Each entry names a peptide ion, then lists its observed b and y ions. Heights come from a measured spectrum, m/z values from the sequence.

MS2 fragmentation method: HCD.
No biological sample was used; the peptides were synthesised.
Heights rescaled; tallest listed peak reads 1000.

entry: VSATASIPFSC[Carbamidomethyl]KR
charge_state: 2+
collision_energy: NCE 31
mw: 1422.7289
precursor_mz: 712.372
mass: [1324.668, 1237.636, 1166.599, 1065.551, 994.514, 907.482, 794.398, 697.345, 662.838, 630.346, 619.322, 583.803, 550.277, 533.279, 517.262, 497.761, 463.245, 454.245, 430.230, 397.703, 359.193, 258.145, 187.108, 175.119]
height: [15, 33, 62, 139, 212, 99, 1000, 32, 59, 26, 54, 42, 23, 13, 29, 10, 25, 16, 26, 43, 37, 21, 33, 82]
assignment: ["y12", "y11", "y10", "y9", "y8", "y7", "y6", "y5", "y12++", "b7", "y11++", "y10++", "y4", "y9++", "b6", "y8++", "y3", "y7++", "b5", "y6++", "b4", "b3", "b2", "y1"]

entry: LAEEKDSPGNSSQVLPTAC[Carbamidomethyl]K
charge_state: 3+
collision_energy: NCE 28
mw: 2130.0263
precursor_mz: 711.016
mass: [1442.676, 1343.607, 1215.549, 1128.517, 1090.556, 1041.485, 1009.478, 1003.524, 973.960, 927.442, 916.492, 909.439, 870.420, 844.917, 788.433, 778.384, 773.368, 723.356, 721.842, 689.365, 686.336, 679.840, 672.307, 608.278, 576.281, 564.762, 521.246, 502.266, 479.228, 458.750, 443.214, 378.181, 345.186, 314.171, 307.143, 288.644, 185.128, 147.113]
height: [17, 20, 34, 30, 32, 72, 48, 90, 95, 49, 138, 25, 14, 22, 341, 24, 127, 14, 136, 534, 60, 47, 157, 73, 1000, 140, 85, 9, 45, 16, 41, 61, 30, 49, 95, 79, 220, 37]
assignment: ["b14", "b13", "b12", "b11", "y10", "b10", "y19++", "y9", "y18++", "b9", "y8", "y17++", "b8", "y16++", "y7", "b15++", "b7", "y14++", "b14++", "y6", "b6", "y13++", "b13++", "b12++", "y5", "b11++", "b10++", "y9++", "y4", "y8++", "b4", "y3", "y6++", "b3", "y2", "y5++", "b2", "y1"]

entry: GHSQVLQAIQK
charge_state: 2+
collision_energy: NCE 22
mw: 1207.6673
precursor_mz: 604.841
mass: [1062.569, 1014.594, 934.510, 927.562, 821.426, 799.504, 750.389, 700.435, 622.331, 576.330, 531.788, 509.247, 507.801, 467.759, 459.293, 411.217, 410.178, 388.255, 375.698, 282.120, 275.171, 195.088, 147.113]
height: [129, 1000, 232, 293, 109, 170, 134, 337, 169, 109, 24, 243, 8, 39, 164, 48, 97, 84, 10, 219, 209, 947, 120]
assignment: ["b10", "y9", "b9", "y8", "b8", "y7", "b7", "y6", "b6", "y10++", "b10++", "b5", "y9++", "b9++", "y4", "b8++", "b4", "y3", "b7++", "b3", "y2", "b2", "y1"]

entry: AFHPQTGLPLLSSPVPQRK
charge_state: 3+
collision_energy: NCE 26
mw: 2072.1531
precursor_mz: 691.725
mass: [1545.842, 1492.885, 1391.837, 1349.721, 1262.689, 1221.731, 1175.657, 1124.679, 1062.573, 1011.595, 964.031, 949.489, 928.031, 898.510, 859.502, 852.436, 811.478, 810.975, 773.425, 746.946, 739.352, 724.446, 723.891, 696.422, 682.331, 675.364, 631.848, 627.394, 611.369, 588.332, 581.283, 531.790, 528.325, 506.301, 475.248, 449.759, 431.272, 426.722, 406.243, 362.727, 356.172, 303.214, 264.666, 219.113, 147.113]
height: [7, 8, 7, 66, 43, 67, 99, 30, 474, 138, 17, 10, 29, 512, 920, 601, 285, 8, 9, 32, 39, 1000, 7, 35, 19, 30, 87, 62, 165, 198, 13, 199, 441, 91, 429, 141, 7, 85, 146, 240, 590, 18, 62, 9, 19]
assignment: ["b15", "y14", "y13", "b13", "b12", "y11", "b11", "y10", "b10", "y9", "b18++", "b9", "y17++", "y8", "y16++", "b8", "y7", "y15++", "b15++", "y14++", "b7", "y6", "b14++", "y13++", "b6", "b13++", "b12++", "y5", "y11++", "b11++", "b5", "b10++", "y4", "y9++", "b9++", "y8++", "y3", "b8++", "y7++", "y6++", "b3", "y2", "y4++", "b2", "y1"]

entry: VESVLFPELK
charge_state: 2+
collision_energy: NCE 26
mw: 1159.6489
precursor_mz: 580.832
mass: [1061.588, 932.545, 845.513, 746.445, 675.371, 633.361, 528.303, 486.292, 415.219, 389.239, 316.150, 260.197, 229.118, 147.113]
height: [116, 1000, 137, 490, 16, 431, 47, 398, 56, 13, 138, 57, 580, 53]
assignment: ["y9", "y8", "y7", "y6", "b6", "y5", "b5", "y4", "b4", "y3", "b3", "y2", "b2", "y1"]

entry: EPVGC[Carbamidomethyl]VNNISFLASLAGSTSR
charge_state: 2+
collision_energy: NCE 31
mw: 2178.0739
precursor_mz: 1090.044
mass: [1952.986, 1853.917, 1796.896, 1636.865, 1537.797, 1423.754, 1309.711, 1196.627, 1109.595, 1070.494, 1025.523, 983.461, 962.527, 870.377, 849.442, 778.405, 756.334, 691.373, 642.292, 578.289, 543.223, 507.252, 450.231, 383.193, 363.199, 326.171, 262.151, 227.103, 175.119]
height: [33, 105, 47, 133, 420, 214, 255, 1000, 248, 12, 38, 34, 271, 34, 372, 329, 27, 108, 61, 234, 51, 234, 45, 14, 54, 34, 38, 36, 43]
assignment: ["y19", "y18", "y17", "y16", "y15", "y14", "y13", "y12", "y11", "b10", "y20++", "b9", "y10", "b8", "y9", "y8", "b7", "y7", "b6", "y6", "b5", "y5", "y4", "b4", "y3", "b3", "y2", "b2", "y1"]